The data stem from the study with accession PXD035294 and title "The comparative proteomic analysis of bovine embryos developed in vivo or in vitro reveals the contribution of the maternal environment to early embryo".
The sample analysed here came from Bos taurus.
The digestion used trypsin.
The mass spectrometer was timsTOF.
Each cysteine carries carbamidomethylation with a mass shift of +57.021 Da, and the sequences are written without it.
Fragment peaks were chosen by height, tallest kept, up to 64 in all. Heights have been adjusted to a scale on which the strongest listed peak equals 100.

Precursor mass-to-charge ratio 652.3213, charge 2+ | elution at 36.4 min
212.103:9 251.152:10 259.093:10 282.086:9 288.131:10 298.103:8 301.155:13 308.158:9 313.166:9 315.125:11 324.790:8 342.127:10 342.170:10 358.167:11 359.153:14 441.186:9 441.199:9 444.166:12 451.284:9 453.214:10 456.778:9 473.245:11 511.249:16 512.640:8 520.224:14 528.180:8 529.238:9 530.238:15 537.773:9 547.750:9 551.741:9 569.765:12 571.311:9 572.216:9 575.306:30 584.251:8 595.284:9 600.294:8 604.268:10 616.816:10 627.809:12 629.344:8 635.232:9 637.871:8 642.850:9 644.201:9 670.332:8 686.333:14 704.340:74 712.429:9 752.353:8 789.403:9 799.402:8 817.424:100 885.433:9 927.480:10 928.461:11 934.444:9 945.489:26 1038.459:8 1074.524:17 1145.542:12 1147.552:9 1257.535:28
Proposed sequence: ASAEQIEEEVAK
Probability correct: 90%
Competing matches: -
Modified residues: none
Calculated monoisotopic mass: 1302.6303 Da
Mass error: -1.7 ppm
Bond coverage: 5 of 11
Protein: Histidine--tRNA ligase, cytoplasmic (HARS1, Q2KI84)
Location: 26-37
Fragment ions:
b3-H2O	212.103
b4	359.153
y8++	473.245
y5	575.306
b6	600.294
y6-H2O	686.333
y6	704.340
y7	817.424
y8-H2O	927.480
y8-NH3	928.461
y8	945.489
y9	1074.524